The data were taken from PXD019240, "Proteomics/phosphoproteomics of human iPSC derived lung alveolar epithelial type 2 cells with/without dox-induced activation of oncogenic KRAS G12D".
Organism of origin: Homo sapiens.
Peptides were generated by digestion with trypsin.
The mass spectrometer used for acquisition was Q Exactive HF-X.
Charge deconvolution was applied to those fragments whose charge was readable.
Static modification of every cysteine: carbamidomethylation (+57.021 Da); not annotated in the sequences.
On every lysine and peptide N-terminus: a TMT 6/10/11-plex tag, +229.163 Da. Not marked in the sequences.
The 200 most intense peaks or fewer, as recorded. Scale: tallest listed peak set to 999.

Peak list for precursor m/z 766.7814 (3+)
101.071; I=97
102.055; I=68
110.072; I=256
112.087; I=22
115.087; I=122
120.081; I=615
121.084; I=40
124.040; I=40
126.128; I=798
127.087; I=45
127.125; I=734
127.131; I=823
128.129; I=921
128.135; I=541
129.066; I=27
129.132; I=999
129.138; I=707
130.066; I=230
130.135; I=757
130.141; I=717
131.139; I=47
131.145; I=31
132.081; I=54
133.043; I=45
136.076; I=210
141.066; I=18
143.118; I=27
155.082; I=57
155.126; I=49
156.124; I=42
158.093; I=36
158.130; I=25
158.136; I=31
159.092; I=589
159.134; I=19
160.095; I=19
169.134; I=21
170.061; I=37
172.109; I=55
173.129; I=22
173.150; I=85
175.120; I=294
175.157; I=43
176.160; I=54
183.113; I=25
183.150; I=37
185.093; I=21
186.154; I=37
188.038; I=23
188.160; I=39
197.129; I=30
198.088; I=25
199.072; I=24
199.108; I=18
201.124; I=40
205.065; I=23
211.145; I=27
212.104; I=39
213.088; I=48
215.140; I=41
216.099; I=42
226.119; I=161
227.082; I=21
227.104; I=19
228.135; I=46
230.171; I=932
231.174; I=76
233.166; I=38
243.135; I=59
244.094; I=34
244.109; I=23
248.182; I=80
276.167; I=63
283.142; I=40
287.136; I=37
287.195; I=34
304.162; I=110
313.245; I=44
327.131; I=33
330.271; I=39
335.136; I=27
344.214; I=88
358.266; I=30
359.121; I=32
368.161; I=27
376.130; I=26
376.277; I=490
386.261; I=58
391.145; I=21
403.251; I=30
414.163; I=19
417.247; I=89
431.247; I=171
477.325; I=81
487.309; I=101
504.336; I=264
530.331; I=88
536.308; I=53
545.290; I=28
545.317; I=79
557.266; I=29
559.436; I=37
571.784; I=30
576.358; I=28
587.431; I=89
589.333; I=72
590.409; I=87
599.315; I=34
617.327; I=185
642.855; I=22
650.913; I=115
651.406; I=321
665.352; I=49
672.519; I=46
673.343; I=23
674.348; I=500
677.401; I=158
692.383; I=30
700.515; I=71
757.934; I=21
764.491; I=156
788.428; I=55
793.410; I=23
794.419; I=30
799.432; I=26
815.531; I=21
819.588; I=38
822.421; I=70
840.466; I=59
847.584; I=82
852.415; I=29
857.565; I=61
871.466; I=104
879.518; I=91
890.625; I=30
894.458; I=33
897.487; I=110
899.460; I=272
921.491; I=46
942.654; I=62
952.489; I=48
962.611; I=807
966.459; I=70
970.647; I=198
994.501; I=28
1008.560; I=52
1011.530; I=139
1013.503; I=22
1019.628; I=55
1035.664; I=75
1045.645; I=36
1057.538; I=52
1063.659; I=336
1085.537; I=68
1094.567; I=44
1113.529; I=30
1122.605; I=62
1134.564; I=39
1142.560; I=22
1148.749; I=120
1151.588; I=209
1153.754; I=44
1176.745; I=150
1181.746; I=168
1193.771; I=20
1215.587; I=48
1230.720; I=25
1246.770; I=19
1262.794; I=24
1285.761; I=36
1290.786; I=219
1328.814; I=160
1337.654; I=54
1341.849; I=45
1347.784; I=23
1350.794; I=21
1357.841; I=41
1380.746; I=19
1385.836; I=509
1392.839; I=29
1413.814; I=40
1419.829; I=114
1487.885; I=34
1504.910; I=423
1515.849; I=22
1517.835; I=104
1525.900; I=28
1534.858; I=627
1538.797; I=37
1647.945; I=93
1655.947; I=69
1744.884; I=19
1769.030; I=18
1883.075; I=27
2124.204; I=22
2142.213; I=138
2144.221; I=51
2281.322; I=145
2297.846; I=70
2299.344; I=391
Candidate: KLFDTLNEDLFQK
Confidence: very strong
Not ruled out: none in contention
Modifications: only the fixed ones
Calculated monoisotopic mass: 2297.3240 Da
Backbone bonds with an ion: 12 of 12
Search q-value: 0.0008
Organism: Homo sapiens
Residues whose order the peaks leave open: none
Fragment assignments: 101.071 immonium Q, 102.055 immonium E, 120.081 immonium F, 121.084 immonium F isotope, 126.128 reporter ion, 127.125 reporter ion, 127.131 reporter ion, 128.129 reporter ion, 128.135 reporter ion, 129.132 reporter ion, 129.138 reporter ion, 130.135 reporter ion, 130.141 reporter ion, 131.139 reporter ion, 131.145 reporter ion, 230.171 intact tag, 231.174 intact tag isotope, 358.266 y1-H2O, 359.121 int(NED), 376.277 y1, 487.309 y2-NH3, 504.336 y2, 559.436 a1, 587.431 b1, 651.406 y3, 672.519 a2, 700.515 b2, 764.491 y4, 819.588 a3, 847.584 b3, 879.518 y5, 962.611 b4, 1008.560 y6, 1035.664 a5, 1045.645 b5-H2O, 1063.659 b5, 1122.605 y7, 1148.749 a6, 1176.745 b6, 1262.794 a7, 1290.786 b7, 1419.829 b8, 1517.835 b9-NH3, 1534.858 b9, 1647.945 b10